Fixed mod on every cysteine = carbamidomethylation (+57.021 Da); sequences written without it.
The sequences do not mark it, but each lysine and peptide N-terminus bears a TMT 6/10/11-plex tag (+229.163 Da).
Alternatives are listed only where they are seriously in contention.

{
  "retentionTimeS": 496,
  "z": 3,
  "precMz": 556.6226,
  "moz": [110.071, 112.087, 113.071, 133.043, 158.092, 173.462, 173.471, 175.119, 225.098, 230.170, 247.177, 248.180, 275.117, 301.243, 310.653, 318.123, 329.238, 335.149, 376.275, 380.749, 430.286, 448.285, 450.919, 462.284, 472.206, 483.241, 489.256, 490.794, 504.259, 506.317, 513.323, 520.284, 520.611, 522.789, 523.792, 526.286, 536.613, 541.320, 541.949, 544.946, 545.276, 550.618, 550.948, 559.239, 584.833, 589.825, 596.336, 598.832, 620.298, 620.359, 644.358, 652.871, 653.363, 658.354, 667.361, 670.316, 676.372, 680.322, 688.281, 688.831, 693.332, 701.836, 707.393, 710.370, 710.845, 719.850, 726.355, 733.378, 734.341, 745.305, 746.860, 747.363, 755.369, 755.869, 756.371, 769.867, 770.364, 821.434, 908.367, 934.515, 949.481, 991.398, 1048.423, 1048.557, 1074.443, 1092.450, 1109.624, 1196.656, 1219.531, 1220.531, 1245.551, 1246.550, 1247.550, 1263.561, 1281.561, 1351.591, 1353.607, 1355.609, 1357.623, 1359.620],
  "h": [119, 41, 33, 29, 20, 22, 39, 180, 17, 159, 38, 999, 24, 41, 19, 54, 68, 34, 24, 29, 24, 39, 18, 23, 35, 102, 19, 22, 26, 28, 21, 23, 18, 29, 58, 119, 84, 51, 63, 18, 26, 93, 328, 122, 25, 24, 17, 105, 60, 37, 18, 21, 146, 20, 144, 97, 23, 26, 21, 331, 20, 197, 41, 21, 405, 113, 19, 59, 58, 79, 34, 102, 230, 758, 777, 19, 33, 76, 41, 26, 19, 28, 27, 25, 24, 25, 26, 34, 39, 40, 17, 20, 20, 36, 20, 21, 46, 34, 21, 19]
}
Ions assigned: 175.119 -> y1 +R, 483.241 -> y4 +GHN, 620.298 -> y5 +H, 310.653 -> y5++, 734.341 -> y6 +N, 506.317 -> b2 +YI, 620.359 -> b3 +N, 707.393 -> b4 +S, 821.434 -> b5 +N, 934.515 -> b6 +L, 1048.557 -> b7 +N, 158.092 -> y1-NH3, 550.618 -> parent-H2O+++, 550.948 -> parent-NH3+++, 110.071 -> immonium H, 112.087 -> immonium R-NH3, 230.170 -> whole tag
Hits:
- YINSNLNHGHNR | 0.90
Calculated mass: 1666.8491 Da; Mass error: -1.9 ppm; Bond coverage: 8 of 11; From protein: Glucoamylase (CTHT_0002240, G0RZA2); Position in protein: 301-312; Neutral mass: 1666.846 Da; Peptide ends: one end was not made by the enzyme; Residues whose order the peaks leave open: Y1-I2, G9-N11

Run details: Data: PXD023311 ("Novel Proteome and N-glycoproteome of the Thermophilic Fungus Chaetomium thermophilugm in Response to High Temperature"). Sampled organism(s): Thermochaetoides thermophila. The sample: strain: CGMCC 3.17990; material: mycelium; medium: CCM medium; time: 3 days growth; temperature: 30, 50 and 55 °C mixed in one TMT set; fraction: 2. Protease for the digest: trypsin. Instrument = Q Exactive Plus; fragmentation = HCD.